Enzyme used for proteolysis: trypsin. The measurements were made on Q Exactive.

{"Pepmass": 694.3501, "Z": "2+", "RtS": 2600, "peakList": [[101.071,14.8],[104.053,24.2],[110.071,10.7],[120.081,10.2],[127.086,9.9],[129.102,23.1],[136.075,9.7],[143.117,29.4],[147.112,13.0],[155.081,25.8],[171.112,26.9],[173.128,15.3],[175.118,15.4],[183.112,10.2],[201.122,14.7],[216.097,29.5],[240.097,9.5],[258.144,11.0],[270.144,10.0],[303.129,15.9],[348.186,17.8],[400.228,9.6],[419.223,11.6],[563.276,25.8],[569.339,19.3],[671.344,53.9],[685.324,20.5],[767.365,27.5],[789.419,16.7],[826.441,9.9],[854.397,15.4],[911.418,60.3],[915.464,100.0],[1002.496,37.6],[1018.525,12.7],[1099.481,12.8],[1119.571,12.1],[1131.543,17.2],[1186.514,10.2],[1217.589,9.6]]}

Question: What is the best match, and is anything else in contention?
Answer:
  AVSQSPFPSSPQR, very high

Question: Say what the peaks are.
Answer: immonium Q 101.071, immonium F 120.081, a2 143.117, b2 171.112, y1 175.118, b3 258.144, int(SQS) 303.129, y3 400.228, y6 671.344, y8 915.464, y9 1002.496, y11 1217.589
Likely interfering peptide: LSSGMGSGFGSAGGSK [z=2] - y1 147.112, b2 201.122, y4 348.186, y5 419.223, y7 563.276, y9 767.365, y10 854.397, y11 911.418, y13 1099.481, y14 1186.514